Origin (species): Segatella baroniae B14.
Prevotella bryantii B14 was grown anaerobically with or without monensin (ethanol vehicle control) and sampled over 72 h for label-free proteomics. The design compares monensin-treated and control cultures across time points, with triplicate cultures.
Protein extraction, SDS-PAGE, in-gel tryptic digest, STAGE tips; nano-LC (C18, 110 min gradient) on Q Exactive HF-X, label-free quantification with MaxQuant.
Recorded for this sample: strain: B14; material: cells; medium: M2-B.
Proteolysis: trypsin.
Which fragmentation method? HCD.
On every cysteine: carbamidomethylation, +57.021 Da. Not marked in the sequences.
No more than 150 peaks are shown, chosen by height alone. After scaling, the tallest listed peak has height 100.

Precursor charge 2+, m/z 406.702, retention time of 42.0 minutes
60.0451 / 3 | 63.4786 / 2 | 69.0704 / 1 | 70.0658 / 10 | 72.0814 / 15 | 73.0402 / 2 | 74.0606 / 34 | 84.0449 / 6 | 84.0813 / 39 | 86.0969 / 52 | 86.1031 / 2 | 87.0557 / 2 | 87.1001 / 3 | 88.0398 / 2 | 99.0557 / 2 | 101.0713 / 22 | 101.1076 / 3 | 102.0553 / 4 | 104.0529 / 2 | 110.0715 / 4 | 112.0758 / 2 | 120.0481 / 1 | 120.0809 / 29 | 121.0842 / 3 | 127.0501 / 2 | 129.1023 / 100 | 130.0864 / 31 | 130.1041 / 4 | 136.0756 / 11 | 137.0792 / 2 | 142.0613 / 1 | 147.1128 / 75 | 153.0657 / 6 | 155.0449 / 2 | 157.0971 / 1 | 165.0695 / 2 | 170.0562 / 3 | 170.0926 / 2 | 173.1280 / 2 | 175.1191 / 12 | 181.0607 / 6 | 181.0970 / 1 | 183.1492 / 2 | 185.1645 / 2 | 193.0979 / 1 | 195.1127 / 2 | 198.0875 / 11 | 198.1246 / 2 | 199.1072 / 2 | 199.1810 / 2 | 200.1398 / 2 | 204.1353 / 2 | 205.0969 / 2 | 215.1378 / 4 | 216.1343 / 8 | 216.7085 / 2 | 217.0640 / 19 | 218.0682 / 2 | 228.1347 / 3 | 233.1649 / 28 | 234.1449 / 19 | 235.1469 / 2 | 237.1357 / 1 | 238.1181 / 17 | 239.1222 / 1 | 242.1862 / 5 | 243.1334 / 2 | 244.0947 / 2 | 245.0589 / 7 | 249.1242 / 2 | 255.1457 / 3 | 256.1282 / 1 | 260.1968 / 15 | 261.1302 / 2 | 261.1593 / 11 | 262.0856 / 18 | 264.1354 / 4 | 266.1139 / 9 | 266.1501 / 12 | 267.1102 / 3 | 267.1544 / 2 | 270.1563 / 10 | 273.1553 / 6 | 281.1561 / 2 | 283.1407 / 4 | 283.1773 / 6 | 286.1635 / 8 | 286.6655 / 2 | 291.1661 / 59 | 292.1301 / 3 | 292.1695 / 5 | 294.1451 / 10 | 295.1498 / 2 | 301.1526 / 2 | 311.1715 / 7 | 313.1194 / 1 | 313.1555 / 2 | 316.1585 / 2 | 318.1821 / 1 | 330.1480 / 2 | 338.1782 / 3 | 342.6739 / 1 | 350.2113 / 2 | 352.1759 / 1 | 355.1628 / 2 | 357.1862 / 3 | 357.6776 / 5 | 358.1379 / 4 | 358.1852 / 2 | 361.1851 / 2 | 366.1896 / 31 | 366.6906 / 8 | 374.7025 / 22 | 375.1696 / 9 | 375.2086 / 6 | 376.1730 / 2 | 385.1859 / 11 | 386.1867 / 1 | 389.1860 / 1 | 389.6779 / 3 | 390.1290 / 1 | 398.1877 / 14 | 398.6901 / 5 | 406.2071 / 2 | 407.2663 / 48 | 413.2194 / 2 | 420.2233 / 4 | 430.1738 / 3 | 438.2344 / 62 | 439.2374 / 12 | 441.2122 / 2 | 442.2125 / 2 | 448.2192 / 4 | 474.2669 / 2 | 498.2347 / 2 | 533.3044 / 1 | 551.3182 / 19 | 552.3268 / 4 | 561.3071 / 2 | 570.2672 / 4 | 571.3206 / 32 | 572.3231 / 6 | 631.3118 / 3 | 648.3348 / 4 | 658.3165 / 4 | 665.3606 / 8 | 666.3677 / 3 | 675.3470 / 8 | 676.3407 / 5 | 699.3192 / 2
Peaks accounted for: {"129.10": "y1-H2O", "147.11": "y1", "438.23": "y4", "291.17": "y3", "86.10": "immonium L/I", "84.08": "immonium K-NH3", "130.09": "y1-NH3", "120.08": "immonium F", "374.70": "parent-CH4SO^2+", "234.14": "y2", "551.32": "y5", "262.09": "b2", "398.19": "parent-NH3^2+", "439.24": "y4 isotope", "198.09": "b2-CH4SO", "375.17": "b3", "216.13": "y2-H2O", "665.36": "y6", "311.17": "b3-CH4SO", "245.06": "b2-NH3", "273.16": "y3-H2O", "398.69": "parent-NH3^2+ isotope", "292.17": "y3 isotope", "130.10": "y1-H2O isotope", "552.33": "y5 isotope", "420.22": "y4-H2O", "648.33": "y6-NH3", "101.11": "immonium K", "121.08": "immonium F isotope", "60.05": "immonium S", "292.13": "int(FGS)", "87.10": "immonium L/I isotope", "666.37": "y6 isotope", "104.05": "immonium M", "87.06": "immonium N", "376.17": "b3 isotope", "235.15": "y2 isotope", "318.18": "int(LFG)", "120.05": "a1", "533.30": "y5-H2O"}
Sequences that fit:
- M[+15.9949]NLFGSK	99%
Mods: oxidation on M1
Molecular formula: C35H57N9O11S
Calculated monoisotopic mass: 811.3898 Da
Explained intensity: 52%
Source protein: Outer membrane protein beta-barrel domain-containing protein (PBR_1803, D8DUQ2)
Position in protein: 842-848
Protein's organism: Segatella baroniae
Observed mass: 811.389 Da